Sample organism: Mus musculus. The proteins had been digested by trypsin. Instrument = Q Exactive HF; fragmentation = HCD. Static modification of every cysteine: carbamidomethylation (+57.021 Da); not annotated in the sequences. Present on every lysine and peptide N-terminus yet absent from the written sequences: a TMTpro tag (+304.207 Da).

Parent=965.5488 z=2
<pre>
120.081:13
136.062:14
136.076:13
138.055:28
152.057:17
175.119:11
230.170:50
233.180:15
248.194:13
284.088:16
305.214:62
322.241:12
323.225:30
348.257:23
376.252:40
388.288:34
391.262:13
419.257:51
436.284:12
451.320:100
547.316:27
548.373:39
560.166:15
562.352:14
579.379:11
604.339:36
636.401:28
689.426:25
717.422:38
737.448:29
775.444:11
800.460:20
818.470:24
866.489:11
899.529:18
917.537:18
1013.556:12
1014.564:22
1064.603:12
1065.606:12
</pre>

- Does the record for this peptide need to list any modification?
  No, none.

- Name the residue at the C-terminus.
  Lysine (K).

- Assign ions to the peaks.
  immonium F = 120.081, cleaved tag = 305.214, a1 = 391.262, b1 = 419.257, y1 = 451.320, b2 = 547.316, y2-NH3 = 562.352, y2 = 579.379, b3 = 604.339, y3 = 636.401, a4 = 689.426, b4 = 717.422, y4 = 737.448, b5-H2O = 800.460, b5 = 818.470, y5 = 866.489, b6-H2O = 899.529, b6 = 917.537, y6 = 1013.556, b7 = 1064.603, b7 iso1 = 1065.606

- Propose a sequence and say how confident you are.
  * NQGLTVFETGQK 99%